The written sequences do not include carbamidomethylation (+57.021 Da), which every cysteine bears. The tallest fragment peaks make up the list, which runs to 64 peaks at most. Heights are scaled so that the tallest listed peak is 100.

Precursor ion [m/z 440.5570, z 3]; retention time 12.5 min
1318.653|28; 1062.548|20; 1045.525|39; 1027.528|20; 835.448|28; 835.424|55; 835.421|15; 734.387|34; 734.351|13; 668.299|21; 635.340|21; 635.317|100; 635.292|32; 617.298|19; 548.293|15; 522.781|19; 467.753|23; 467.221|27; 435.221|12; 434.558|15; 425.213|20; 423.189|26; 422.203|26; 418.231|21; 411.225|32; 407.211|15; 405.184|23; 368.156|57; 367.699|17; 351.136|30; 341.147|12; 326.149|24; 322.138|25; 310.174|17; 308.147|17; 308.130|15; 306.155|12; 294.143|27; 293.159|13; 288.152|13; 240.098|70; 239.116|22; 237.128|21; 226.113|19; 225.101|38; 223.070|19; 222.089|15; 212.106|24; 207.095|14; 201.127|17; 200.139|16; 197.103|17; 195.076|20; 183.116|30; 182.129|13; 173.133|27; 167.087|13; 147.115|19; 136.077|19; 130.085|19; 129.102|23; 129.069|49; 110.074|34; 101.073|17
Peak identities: 147.115 y1 +K, 310.174 y2 +Y, 411.225 y3 +T, 548.293 y4 +H, 635.317 y5 +S, 734.387 y6 +V, 367.699 y6++, 835.424 y7 +T, 467.753 y8++ +V, 1062.548 y9 +Q, 129.102 y1-H2O, 130.085 y1-NH3, 617.298 y5-H2O, 1045.525 y9-NH3, 522.781 y9-H2O++, 240.098 b2-H2O, 368.156 b3-H2O, 467.221 b4-H2O, 434.558 p-H2O+++, 197.103 internal-SH-CO, 225.101 internal-SH, 239.116 internal-HT, 326.149 internal-SHT, 425.213 internal-TVSH, 110.074 immonium H, 136.077 immonium Y
Best match: EQQVTVSHTYK (very high, 99%)
Modifications: none; Mass error: -1.9 ppm; Intensity explained: 51%; Bond coverage: 9 of 10; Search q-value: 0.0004; From protein: Tenascin-N (Tnn, Q80Z71); Observed mass: 1318.649 Da; Order not fixed by the main ion series: E1-Q2

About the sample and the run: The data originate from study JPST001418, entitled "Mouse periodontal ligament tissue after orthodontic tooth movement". Sample organism: Mus musculus. Experimental condition: strain: C57BL/6J; material: periodontal ligament, distal side (tension); treatment: none (contralateral control molar); time: 14 days. Proteins were digested with trypsin. Which instrument? TripleTOF 5600.